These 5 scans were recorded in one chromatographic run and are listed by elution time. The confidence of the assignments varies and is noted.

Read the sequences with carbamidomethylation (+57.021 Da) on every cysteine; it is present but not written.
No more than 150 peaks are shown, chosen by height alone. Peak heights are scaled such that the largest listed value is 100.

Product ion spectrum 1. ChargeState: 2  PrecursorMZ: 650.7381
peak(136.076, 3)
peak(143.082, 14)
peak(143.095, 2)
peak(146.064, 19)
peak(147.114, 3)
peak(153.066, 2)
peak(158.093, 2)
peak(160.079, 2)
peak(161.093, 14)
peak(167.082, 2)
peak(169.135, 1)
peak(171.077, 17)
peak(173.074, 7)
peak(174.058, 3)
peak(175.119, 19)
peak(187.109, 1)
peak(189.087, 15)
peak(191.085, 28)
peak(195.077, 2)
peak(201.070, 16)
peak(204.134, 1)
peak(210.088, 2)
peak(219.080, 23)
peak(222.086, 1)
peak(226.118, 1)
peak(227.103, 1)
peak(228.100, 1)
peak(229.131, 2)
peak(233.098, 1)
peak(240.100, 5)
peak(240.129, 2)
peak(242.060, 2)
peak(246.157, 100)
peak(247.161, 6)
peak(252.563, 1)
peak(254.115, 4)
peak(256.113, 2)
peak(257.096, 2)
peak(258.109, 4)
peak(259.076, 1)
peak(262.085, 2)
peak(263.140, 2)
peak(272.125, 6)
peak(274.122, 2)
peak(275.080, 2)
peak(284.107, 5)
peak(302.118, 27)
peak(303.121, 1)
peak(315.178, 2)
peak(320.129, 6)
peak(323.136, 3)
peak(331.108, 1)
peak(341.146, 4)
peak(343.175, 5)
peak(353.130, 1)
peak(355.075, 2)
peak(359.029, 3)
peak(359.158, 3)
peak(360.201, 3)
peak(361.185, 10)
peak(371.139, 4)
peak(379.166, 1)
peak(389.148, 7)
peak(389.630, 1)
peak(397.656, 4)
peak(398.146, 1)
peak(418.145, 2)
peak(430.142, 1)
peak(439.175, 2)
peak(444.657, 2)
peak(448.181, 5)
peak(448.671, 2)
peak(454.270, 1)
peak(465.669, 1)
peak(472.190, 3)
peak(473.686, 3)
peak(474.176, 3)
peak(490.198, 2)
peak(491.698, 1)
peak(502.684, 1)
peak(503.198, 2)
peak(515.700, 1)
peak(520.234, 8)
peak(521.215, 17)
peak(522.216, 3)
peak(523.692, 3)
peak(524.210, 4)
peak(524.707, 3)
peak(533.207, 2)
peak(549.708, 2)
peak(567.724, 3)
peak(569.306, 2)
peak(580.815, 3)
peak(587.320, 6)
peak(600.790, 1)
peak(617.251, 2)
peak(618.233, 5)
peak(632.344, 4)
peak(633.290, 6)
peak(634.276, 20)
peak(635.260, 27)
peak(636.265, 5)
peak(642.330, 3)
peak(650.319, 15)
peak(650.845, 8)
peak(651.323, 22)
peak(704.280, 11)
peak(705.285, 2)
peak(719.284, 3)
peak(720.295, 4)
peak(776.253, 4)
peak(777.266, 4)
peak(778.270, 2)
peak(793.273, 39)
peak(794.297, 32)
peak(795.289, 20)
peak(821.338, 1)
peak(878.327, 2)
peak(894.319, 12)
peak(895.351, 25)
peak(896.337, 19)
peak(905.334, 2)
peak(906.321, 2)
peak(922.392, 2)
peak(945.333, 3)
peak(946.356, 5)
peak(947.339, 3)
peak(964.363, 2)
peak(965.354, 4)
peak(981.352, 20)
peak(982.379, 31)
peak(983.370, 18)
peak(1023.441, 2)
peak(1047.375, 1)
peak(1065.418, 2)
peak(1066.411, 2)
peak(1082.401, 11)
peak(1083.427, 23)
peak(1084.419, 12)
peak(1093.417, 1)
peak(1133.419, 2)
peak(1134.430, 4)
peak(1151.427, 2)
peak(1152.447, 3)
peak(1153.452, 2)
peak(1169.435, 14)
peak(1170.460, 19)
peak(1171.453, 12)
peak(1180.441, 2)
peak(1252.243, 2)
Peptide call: unidentified

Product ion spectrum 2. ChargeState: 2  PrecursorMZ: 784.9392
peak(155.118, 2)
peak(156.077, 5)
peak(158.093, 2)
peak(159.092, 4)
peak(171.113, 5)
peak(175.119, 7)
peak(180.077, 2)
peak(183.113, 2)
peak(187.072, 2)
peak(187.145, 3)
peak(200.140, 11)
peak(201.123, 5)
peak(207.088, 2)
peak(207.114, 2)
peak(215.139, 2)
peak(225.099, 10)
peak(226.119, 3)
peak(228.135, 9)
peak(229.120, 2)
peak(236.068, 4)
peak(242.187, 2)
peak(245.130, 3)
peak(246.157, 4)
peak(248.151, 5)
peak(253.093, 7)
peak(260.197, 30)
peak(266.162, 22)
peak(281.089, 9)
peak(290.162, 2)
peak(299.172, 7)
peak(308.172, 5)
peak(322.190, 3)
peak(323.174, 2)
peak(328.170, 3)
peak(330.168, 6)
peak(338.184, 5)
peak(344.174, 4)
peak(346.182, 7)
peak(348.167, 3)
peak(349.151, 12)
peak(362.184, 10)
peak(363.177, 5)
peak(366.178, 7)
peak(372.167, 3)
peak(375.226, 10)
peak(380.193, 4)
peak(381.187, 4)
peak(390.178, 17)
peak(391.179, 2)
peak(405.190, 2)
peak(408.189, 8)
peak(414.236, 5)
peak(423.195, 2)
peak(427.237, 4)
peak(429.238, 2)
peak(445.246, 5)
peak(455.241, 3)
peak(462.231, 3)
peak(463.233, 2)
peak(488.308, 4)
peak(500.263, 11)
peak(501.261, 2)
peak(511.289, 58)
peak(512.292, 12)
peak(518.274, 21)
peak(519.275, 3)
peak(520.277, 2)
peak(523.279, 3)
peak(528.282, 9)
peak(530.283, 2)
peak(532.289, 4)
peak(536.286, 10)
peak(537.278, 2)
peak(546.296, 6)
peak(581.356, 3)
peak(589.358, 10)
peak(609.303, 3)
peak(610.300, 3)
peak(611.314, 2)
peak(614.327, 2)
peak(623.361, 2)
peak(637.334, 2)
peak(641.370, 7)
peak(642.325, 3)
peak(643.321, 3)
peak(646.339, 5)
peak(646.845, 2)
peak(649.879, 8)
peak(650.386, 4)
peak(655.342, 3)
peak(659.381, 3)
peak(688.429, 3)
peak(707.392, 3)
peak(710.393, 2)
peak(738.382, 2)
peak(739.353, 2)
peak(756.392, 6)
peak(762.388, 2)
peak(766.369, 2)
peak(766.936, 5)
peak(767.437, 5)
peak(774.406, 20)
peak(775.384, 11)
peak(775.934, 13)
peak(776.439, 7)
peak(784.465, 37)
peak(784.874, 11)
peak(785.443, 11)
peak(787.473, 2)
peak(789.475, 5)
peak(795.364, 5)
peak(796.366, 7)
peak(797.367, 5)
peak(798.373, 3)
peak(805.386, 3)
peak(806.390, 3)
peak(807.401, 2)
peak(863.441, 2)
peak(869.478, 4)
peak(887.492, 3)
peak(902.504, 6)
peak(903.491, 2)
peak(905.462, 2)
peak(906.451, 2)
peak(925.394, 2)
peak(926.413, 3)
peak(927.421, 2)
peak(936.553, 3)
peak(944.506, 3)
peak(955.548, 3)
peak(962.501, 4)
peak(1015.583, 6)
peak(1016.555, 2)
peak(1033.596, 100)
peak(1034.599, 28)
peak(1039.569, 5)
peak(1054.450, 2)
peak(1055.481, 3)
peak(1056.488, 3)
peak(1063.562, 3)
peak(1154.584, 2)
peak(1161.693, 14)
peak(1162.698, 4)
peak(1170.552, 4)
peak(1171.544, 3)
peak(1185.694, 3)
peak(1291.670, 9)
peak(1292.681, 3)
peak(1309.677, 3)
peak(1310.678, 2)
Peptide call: [Carbamyl]-LNHKPFTVTIDIK (very likely, 85%)
PTMs: carbamylation on the N-terminus
Precursor mass error: -5.3 ppm
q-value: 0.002
Fragment ions: {"260.197": "y2+", "375.226": "y3+", "488.308": "y4+", "589.358": "y5+", "688.429": "y6+", "789.475": "y7+", "936.553": "y8+", "1033.596": "y9+", "1161.693": "y10+", "581.356": "y10++", "649.879": "y11++", "1309.677": "b11+", "655.342": "b11++", "242.187": "y2-H2O+", "1015.583": "y9-H2O+", "1016.555": "y9-NH3+", "641.370": "y11-NH3++", "1063.562": "b9-H2O+", "532.289": "b9-H2O++", "1291.670": "b11-H2O+", "646.339": "b11-H2O++", "775.934": "precursor-H2O++", "330.168": "int(TID)", "429.238": "int(VTID)", "445.246": "int(PFTV)", "546.296": "int(PFTVT)", "659.381": "int(PFTVTI)", "646.845": "b11-H2O++ 13C", "650.386": "y11++ 13C", "776.439": "precursor-H2O++ 13C", "1034.599": "y9+ 13C", "1162.698": "y10+ 13C", "1292.681": "b11-H2O+ 13C", "1310.678": "b11+ 13C"}

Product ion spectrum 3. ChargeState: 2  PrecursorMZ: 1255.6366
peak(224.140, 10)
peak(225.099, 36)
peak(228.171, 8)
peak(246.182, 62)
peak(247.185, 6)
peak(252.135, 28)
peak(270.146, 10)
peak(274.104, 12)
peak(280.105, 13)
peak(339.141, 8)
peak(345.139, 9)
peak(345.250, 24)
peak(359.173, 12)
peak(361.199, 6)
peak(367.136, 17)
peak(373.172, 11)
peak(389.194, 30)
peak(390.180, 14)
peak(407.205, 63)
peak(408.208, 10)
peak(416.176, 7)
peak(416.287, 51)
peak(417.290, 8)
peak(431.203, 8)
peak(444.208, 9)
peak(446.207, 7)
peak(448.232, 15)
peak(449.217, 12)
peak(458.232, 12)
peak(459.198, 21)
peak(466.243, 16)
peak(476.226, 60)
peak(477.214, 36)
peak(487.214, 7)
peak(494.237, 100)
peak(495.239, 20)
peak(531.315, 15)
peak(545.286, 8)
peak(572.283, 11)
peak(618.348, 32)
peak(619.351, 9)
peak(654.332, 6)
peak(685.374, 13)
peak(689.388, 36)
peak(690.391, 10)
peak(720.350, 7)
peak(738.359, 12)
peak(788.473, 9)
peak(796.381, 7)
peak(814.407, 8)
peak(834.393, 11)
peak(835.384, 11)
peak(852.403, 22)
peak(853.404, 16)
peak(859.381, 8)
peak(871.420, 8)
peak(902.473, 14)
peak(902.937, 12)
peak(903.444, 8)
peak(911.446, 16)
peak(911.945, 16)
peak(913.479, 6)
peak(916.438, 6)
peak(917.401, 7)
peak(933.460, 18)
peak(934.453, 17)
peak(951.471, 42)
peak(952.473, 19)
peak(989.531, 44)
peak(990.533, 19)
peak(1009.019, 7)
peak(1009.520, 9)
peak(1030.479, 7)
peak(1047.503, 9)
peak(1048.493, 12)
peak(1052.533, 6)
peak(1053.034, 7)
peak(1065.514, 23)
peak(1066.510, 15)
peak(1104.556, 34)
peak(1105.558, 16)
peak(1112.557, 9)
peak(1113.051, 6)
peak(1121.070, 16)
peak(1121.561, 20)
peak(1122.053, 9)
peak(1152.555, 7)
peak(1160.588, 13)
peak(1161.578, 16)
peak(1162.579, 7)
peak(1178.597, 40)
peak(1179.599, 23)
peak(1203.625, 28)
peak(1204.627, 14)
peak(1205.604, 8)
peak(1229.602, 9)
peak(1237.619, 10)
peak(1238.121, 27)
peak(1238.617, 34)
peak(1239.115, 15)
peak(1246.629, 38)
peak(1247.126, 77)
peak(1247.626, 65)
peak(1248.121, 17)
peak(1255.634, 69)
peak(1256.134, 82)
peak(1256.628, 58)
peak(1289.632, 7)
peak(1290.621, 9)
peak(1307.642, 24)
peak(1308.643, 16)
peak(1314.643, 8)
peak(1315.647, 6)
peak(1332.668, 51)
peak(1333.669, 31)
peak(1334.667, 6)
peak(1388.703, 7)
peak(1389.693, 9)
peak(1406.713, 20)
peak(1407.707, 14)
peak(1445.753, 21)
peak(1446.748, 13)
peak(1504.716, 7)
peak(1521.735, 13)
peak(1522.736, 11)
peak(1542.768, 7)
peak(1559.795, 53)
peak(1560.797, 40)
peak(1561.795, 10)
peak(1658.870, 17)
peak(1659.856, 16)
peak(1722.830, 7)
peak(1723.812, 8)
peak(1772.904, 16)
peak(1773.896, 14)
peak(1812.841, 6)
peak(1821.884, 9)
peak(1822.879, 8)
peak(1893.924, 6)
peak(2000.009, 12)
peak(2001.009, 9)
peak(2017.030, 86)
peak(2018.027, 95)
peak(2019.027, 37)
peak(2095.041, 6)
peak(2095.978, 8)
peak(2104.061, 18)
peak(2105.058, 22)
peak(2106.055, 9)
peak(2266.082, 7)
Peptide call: [Acetyl]-LNHSPFNVNIEVDSNVASDAVVK (very likely, 90%)
PTMs: acetylation on the N-terminus
Precursor mass error: +5.5 ppm
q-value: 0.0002
Fragment ions: {"246.182": "y2+", "345.250": "y3+", "416.287": "y4+", "531.315": "y5+", "618.348": "y6+", "689.388": "y7+", "989.531": "y10+", "1104.556": "y11+", "1203.625": "y12+", "1332.668": "y13+", "1445.753": "y14+", "1559.795": "y15+", "1658.870": "y16+", "1772.904": "y17+", "2017.030": "y19+", "1009.019": "y19++", "2104.061": "y20+", "1052.533": "y20++", "1121.070": "y21++", "270.146": "b2+", "407.205": "b3+", "494.237": "b4+", "738.359": "b6+", "852.403": "b7+", "951.471": "b8+", "1065.514": "b9+", "1178.597": "b10+", "1307.642": "b11+", "1406.713": "b12+", "1521.735": "b13+", "1821.884": "b16+", "911.446": "b16++", "228.171": "y2-H2O+", "1542.768": "y15-NH3+", "2000.009": "y19-NH3+", "1112.557": "y21-NH3++", "252.135": "b2-H2O+", "389.194": "b3-H2O+", "390.180": "b3-NH3+", "476.226": "b4-H2O+", "477.214": "b4-NH3+", "720.350": "b6-H2O+", "834.393": "b7-H2O+", "933.460": "b8-H2O+", "1047.503": "b9-H2O+", "1048.493": "b9-NH3+", "1160.588": "b10-H2O+", "1161.578": "b10-NH3+", "1289.632": "b11-H2O+", "1290.621": "b11-NH3+", "1388.703": "b12-H2O+", "1389.693": "b12-NH3+", "1504.716": "b13-NH3+", "796.381": "b14-NH3++", "902.937": "b16-NH3++", "466.243": "a4+", "1246.629": "precursor-H2O++", "1247.126": "precursor-NH3++", "1255.634": "precursor++", "225.099": "int(HS)", "274.104": "int(ASD)", "339.141": "int(NHS)", "345.139": "int(ASDA)", "359.173": "int(PFN)", "373.172": "int(VASD)", "416.176": "int(VDSN)", "446.207": "int(SPFN)", "572.283": "int(PFNVN)", "247.185": "y2+ 13C", "408.208": "b3+ 13C", "417.290": "y4+ 13C", "495.239": "b4+ 13C", "619.351": "y6+ 13C", "690.391": "y7+ 13C", "853.404": "b7+ 13C", "903.444": "b16-NH3++ 13C", "911.945": "b16++ 13C", "952.473": "b8+ 13C", "990.533": "y10+ 13C", "1009.520": "y19++ 13C", "1053.034": "y20++ 13C", "1066.510": "b9+ 13C", "1105.558": "y11+ 13C", "1113.051": "y21-NH3++ 13C", "1162.579": "b10-NH3+ 13C", "1179.599": "b10+ 13C", "1204.627": "y12+ 13C", "1247.626": "precursor-NH3++ 13C", "1248.121": "precursor-NH3++ 13C2", "1256.134": "precursor++ 13C", "1256.628": "precursor++ 13C2", "1308.643": "b11+ 13C", "1333.669": "y13+ 13C", "1334.667": "y13+ 13C2", "1407.707": "b12+ 13C", "1446.748": "y14+ 13C", "1522.736": "b13+ 13C", "1560.797": "y15+ 13C", "1561.795": "y15+ 13C2", "1773.896": "y17+ 13C", "1822.879": "b16+ 13C", "2001.009": "y19-NH3+ 13C", "2018.027": "y19+ 13C", "2019.027": "y19+ 13C2", "2105.058": "y20+ 13C", "2106.055": "y20+ 13C2"}

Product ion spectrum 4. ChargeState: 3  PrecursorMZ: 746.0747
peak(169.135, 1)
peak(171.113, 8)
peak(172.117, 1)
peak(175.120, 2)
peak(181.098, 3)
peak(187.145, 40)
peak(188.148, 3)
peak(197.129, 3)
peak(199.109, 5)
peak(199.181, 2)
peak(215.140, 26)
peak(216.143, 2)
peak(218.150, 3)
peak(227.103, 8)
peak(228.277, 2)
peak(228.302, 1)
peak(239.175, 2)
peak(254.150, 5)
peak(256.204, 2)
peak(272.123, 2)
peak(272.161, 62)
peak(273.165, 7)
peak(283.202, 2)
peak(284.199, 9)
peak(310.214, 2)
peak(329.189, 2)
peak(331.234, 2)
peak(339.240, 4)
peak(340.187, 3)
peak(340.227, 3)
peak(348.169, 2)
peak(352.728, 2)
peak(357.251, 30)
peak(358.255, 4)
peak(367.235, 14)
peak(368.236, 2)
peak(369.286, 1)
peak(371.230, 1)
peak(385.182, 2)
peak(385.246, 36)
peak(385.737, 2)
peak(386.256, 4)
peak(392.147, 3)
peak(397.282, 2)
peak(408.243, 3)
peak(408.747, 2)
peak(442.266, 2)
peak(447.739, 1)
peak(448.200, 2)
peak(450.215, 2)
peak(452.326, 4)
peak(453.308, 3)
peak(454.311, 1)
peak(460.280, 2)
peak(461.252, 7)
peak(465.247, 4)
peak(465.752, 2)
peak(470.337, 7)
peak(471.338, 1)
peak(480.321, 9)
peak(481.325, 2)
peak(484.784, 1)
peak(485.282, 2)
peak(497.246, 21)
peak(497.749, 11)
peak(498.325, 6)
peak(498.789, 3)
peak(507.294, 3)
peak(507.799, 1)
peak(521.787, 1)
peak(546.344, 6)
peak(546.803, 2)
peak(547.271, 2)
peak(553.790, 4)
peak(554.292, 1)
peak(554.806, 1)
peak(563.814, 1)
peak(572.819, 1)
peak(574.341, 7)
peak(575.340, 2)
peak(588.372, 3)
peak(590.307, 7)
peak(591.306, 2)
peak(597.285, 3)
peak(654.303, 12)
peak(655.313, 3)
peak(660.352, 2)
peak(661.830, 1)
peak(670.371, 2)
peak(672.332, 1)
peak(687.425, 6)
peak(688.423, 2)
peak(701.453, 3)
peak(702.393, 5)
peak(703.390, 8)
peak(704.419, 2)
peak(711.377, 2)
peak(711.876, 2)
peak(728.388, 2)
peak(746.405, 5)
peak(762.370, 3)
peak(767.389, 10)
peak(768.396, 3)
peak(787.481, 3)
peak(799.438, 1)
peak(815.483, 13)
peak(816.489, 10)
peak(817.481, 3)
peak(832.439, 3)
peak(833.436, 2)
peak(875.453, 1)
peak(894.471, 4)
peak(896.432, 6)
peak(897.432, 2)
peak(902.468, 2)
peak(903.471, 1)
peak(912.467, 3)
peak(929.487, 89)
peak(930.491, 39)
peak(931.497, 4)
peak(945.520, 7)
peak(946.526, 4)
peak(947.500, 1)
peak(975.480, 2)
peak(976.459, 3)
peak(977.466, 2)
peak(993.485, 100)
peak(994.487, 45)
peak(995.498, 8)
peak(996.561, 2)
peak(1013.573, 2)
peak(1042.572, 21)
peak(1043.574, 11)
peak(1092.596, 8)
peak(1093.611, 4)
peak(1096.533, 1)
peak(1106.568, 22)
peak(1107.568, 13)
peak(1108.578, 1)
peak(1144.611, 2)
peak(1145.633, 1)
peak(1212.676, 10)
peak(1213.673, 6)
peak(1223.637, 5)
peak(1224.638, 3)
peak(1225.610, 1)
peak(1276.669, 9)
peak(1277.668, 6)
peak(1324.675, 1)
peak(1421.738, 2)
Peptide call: LLD[Dehydrated]HILQPTMFEDIKEIAK (long shot, 35%)
Fragment ions: {"218.150": "y2+", "331.234": "y3+", "460.280": "y4+", "588.372": "y5+", "701.453": "y6+", "945.520": "y8+", "1092.596": "y9+", "546.803": "y9++", "1223.637": "y10+", "1324.675": "y11+", "1421.738": "y12+", "711.377": "y12++", "461.252": "b4+", "574.341": "b5+", "687.425": "b6+", "815.483": "b7+", "408.243": "b7++", "1013.573": "b9+", "507.294": "b9++", "1144.611": "b10+", "572.819": "b10++", "442.266": "y4-H2O+", "996.561": "b9-NH3+", "498.789": "b9-NH3++", "563.814": "b10-H2O++", "199.181": "a2+", "546.344": "a5+", "787.481": "a7+", "408.747": "b7++ 13C", "507.799": "b9++ 13C", "575.340": "b5+ 13C", "688.423": "b6+ 13C", "711.876": "y12++ 13C", "816.489": "b7+ 13C", "946.526": "y8+ 13C", "1224.638": "y10+ 13C"}

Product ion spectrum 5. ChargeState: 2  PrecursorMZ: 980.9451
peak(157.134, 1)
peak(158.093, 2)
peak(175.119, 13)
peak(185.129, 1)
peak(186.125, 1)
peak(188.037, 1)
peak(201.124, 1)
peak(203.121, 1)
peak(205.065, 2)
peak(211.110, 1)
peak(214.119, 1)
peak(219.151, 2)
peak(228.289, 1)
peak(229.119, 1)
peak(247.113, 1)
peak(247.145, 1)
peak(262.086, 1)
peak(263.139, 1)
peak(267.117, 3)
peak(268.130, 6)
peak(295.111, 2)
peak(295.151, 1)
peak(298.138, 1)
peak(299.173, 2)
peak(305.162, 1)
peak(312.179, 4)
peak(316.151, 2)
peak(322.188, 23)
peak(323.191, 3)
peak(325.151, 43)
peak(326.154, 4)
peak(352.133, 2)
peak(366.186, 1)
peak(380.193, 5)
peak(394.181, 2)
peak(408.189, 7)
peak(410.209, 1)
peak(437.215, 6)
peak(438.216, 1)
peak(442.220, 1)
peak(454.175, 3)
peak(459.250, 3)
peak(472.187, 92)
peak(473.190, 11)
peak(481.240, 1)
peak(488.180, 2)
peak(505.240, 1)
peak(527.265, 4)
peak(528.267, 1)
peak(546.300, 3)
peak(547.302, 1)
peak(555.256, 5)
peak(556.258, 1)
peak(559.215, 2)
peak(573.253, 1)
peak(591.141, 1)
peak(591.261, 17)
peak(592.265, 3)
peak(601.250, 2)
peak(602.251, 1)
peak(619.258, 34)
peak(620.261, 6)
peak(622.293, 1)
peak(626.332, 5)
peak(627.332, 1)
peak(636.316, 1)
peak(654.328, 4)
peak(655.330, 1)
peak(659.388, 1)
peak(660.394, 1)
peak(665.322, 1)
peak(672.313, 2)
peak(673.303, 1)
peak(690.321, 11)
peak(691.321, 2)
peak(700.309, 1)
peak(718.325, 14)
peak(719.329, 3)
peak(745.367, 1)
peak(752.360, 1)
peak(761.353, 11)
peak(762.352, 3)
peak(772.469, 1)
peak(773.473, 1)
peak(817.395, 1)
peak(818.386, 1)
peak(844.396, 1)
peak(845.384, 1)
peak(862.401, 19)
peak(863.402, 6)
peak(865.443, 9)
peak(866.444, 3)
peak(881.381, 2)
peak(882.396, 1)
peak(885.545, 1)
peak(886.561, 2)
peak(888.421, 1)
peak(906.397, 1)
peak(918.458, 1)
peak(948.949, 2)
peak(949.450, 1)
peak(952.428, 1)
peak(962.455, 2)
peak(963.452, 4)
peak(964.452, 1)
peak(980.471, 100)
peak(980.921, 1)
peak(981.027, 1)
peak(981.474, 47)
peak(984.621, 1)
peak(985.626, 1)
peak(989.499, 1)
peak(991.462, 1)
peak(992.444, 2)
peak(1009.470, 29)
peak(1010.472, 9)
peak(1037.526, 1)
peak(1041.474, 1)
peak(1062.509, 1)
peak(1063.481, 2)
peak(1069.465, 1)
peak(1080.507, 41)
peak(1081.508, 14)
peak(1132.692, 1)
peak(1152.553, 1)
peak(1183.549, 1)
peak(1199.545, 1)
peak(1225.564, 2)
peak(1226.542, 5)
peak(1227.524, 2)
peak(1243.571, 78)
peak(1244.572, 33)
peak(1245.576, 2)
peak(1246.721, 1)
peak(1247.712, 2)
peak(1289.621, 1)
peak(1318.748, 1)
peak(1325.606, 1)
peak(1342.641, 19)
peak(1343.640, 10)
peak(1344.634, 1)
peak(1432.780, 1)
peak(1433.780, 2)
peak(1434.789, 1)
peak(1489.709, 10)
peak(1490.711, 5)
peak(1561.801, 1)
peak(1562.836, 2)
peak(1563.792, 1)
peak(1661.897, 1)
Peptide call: IN[Ammonia-loss]GGM[Oxidation]FVYAFTAACFHR (likely, 70%)
Fragment ions: {"175.119": "y1+", "312.179": "y2+", "459.250": "y3+", "690.321": "y5+", "761.353": "y6+", "862.401": "y7+", "1009.470": "y8+", "505.240": "y8++", "1080.507": "y9+", "1243.571": "y10+", "622.293": "y10++", "1342.641": "y11+", "1489.709": "y12+", "211.110": "b2+", "268.130": "b3+", "325.151": "b4+", "472.187": "b5+", "619.258": "b6+", "718.325": "b7+", "881.381": "b8+", "952.428": "b9+", "158.093": "y1-NH3+", "295.151": "y2-NH3+", "442.220": "y3-NH3+", "844.396": "y7-H2O+", "991.462": "y8-H2O+", "992.444": "y8-NH3+", "1063.481": "y9-NH3+", "1225.564": "y10-H2O+", "1226.542": "y10-NH3+", "408.189": "b5-CH4SO+", "454.175": "b5-H2O+", "555.256": "b6-CH4SO+", "601.250": "b6-H2O+", "654.328": "b7-CH4SO+", "700.309": "b7-H2O+", "817.395": "b8-CH4SO+", "888.421": "b9-CH4SO+", "591.261": "a6+", "948.949": "precursor-CH4SO++", "205.065": "int(GM[Oxidation])", "219.151": "int(FV-CO)", "247.145": "int(FV)", "262.086": "int(GGM[Oxidation])", "263.139": "int(VY)", "267.117": "int(M[Oxidation]F-CO)", "295.111": "int(M[Oxidation]F)", "352.133": "int(GM[Oxidation]F)", "394.181": "int(M[Oxidation]FV)", "410.209": "int(FVY)", "326.154": "b4+ 13C", "473.190": "b5+ 13C", "556.258": "b6-CH4SO+ 13C", "592.265": "a6+ 13C", "602.251": "b6-H2O+ 13C", "620.261": "b6+ 13C", "655.330": "b7-CH4SO+ 13C", "691.321": "y5+ 13C", "719.329": "b7+ 13C", "762.352": "y6+ 13C", "863.402": "y7+ 13C", "949.450": "precursor-CH4SO++ 13C", "1010.472": "y8+ 13C", "1081.508": "y9+ 13C", "1244.572": "y10+ 13C", "1245.576": "y10+ 13C2", "1343.640": "y11+ 13C", "1344.634": "y11+ 13C2", "1490.711": "y12+ 13C"}

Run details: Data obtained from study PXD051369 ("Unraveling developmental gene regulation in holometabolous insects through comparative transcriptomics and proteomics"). Derived from Bombyx mori. Sample details: material: whole animal; time: pupa, day 3 post-pupation; stage: pupa. The proteins underwent trypsin digestion. Acquisition details: instrument Orbitrap Exploris 480, fragmentation HCD.